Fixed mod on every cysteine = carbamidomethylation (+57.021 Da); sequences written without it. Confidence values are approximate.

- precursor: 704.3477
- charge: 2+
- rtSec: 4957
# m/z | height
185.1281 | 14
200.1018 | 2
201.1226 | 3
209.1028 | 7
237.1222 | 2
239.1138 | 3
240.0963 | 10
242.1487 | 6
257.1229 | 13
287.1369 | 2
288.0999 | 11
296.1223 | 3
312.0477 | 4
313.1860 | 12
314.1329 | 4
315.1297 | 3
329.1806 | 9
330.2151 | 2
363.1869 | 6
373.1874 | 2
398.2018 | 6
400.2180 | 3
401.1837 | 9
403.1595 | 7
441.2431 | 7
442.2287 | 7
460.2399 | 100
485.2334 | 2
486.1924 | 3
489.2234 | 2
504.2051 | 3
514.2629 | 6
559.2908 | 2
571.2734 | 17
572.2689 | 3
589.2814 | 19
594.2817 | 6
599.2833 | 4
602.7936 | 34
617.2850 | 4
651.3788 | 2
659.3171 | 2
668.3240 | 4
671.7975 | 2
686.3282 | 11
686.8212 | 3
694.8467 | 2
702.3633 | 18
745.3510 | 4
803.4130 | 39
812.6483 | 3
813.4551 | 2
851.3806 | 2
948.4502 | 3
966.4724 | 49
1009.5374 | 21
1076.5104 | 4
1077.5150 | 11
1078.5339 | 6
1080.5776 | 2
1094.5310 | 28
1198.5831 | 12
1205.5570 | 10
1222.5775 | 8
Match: ALQQYTLEPSEK picked at isotope +1
How sure: 0.90
Competing matches: none found
Molecular formula: C62H99N15O22 | Monoisotopic mass: 1405.7089 Da | Share of listed intensity explained: 67% | Bonds covered: 8 of 11 | Protein: Coatomer subunit gamma-1 (COPG1, Q9Y678) | Neutral mass: 1406.681 Da (M+1 peak)
Marked peaks: 363.1869: y3, 460.2399: y4, 589.2814: y5, 702.3633: y6, 803.4130: y7, 966.4724: y8, 1094.5310: y9, 1222.5775: y10, 185.1281: b2, 313.1860: b3, 441.2431: b4, 442.2287: y4-H2O, 571.2734: y5-H2O, 1076.5104: y9-H2O, 1077.5150: y9-NH3, 1205.5570: y10-NH3, 602.7936: y10-H2O++, 694.8467: parent-H2O++, 242.1487: int. LQ, 257.1229: int. QQ, 296.1223: int. EPS-H2O, 314.1329: int. EPS

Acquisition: Species: Homo sapiens. Conditions of this sample: material: cell lysate tryptic digest; method: 1D RP UHPLC-MS/MS, 360 min gradient. Proteins were digested with trypsin. The technique used to fragment the peptides was HCD.